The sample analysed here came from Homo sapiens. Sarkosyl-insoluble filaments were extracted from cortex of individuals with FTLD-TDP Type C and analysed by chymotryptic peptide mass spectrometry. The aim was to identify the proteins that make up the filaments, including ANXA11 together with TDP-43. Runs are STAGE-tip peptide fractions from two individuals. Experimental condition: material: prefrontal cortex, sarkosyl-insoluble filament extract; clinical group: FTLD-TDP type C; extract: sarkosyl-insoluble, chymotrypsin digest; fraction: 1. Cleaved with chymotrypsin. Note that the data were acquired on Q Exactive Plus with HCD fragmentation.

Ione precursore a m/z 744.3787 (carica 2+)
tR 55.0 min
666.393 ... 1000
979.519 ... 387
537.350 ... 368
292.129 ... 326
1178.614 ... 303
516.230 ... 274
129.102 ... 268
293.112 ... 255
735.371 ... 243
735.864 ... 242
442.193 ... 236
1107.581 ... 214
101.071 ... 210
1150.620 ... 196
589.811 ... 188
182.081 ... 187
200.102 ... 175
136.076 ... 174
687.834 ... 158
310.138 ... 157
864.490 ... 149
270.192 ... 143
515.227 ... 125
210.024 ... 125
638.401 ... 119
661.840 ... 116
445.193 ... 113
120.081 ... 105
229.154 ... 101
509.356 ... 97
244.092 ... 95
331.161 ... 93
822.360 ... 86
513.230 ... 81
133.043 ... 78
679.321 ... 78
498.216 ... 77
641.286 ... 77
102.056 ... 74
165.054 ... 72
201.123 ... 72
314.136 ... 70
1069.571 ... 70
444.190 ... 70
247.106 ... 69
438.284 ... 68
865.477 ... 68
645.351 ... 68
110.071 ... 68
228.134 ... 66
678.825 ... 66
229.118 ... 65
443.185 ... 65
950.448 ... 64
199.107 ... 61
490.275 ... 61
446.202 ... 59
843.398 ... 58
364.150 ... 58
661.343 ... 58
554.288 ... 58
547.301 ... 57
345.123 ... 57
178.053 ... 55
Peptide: RLPAVEPTDQAQY
Conf.: almost certain, 99%
Elemental formula: C65H102N18O22
Calculated monoisotopic mass: 1486.7416 Da
Error: +0.8 ppm
Share of listed intensity explained: 69%
From protein: Basement membrane-specific heparan sulfate proteoglycan core protein (HSPG2, P98160)
Taxon: Homo sapiens
Order not shown by the fragments: R1-L2, P3-A4, P7-T8
Fragment annotation:
666.393 ... 1000 "b6"
979.519 ... 387 "b9"
537.350 ... 368 "b5"
292.129 ... 326 "y2-H2O"
1178.614 ... 303 "b11"
516.230 ... 274 "?"
129.102 ... 268 "?"
293.112 ... 255 "y2-NH3"
735.371 ... 243 "precursor-H2O++"
735.864 ... 242 "precursor-NH3++"
442.193 ... 236 "internal-PTDQ"
1107.581 ... 214 "b10"
101.071 ... 210 "imm(Q)"
1150.620 ... 196 "a11"
589.811 ... 188 "b11++"
182.081 ... 187 "y1"
200.102 ... 175 "internal-QA"
136.076 ... 174 "imm(Y)"
687.834 ... 158 "?"
310.138 ... 157 "y2"
864.490 ... 149 "b8"
270.192 ... 143 "b2"
515.227 ... 125 "?"
210.024 ... 125 "?"
638.401 ... 119 "a6"
661.840 ... 116 "?"
445.193 ... 113 "?"
120.081 ... 105 "?"
229.154 ... 101 "?"
509.356 ... 97 "a5"
244.092 ... 95 "internal-DQ"
331.161 ... 93 "?"
822.360 ... 86 "y7"
513.230 ... 81 "internal-PTDQA"
133.043 ... 78 "?"
679.321 ... 78 "?"
498.216 ... 77 "?"
641.286 ... 77 "internal-PTDQAQ"
102.056 ... 74 "imm(E)"
165.054 ... 72 "?"
201.123 ... 72 "internal-VE-CO"
314.136 ... 70 "internal-PTD"
1069.571 ... 70 "?"
444.190 ... 70 "?"
247.106 ... 69 "?"
438.284 ... 68 "b4"
865.477 ... 68 "?"
645.351 ... 68 "?"
110.071 ... 68 "?"
228.134 ... 66 "?"
678.825 ... 66 "?"
229.118 ... 65 "internal-VE"
443.185 ... 65 "internal-DQAQ"
950.448 ... 64 "?"
199.107 ... 61 "internal-PT"
490.275 ... 61 "?"
446.202 ... 59 "?"
843.398 ... 58 "?"
364.150 ... 58 "y3-NH3"
661.343 ... 58 "?"
554.288 ... 58 "b10++"
547.301 ... 57 "?"
345.123 ... 57 "?"
178.053 ... 55 "?"